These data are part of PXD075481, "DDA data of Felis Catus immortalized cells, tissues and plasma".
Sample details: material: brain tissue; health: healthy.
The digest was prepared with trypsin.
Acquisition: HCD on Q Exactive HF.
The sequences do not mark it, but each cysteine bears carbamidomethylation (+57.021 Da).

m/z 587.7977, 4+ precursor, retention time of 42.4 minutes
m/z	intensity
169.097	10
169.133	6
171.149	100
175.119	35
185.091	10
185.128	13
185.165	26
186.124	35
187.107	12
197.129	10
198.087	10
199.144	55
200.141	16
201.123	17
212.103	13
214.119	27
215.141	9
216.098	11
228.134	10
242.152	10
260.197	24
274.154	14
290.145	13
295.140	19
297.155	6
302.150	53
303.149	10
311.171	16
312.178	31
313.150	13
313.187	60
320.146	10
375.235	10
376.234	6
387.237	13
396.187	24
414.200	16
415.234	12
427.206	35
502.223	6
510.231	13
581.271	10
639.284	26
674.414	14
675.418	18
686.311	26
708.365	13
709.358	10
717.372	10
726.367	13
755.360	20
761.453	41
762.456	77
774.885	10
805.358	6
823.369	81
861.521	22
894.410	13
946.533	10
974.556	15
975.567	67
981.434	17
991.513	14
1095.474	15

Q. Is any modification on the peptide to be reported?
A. No, none to report.

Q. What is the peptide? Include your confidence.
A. {"VVNPTNTIPGFLNSAPSPDDRH": "99%"}

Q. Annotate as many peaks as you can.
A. 312.178 y2 +RH | 427.206 y3 +D | 639.284 y5 +PD | 320.146 y5^2+ | 823.369 y7 +PS | 894.410 y8 +A | 981.434 y9 +S | 1095.474 y10 +N | 755.360 y14^2+ | 199.144 b2 +VV | 313.187 b3 +N | 726.367 b7 | 805.358 y7-H2O | 708.365 b7-H2O | 709.358 b7-NH3 | 171.149 a2 | 295.140 NPT-H2O internal | 302.150 PGF internal | 311.171 VNP internal | 313.150 NPT internal | 414.200 PTNT internal | 415.234 IPGF internal

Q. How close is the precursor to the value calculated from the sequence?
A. Using the theoretical m/z of 587.7962, one obtains an error of +2.6 ppm.

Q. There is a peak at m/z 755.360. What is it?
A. The ion at m/z 755.360 is y14^2+, corresponding to the last 14 residues (PGFLNSAPSPDDRH), charge 2+.

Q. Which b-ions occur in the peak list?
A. b2, b3 and b7.

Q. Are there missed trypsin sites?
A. The chain stayed uncut after R21, which makes 1.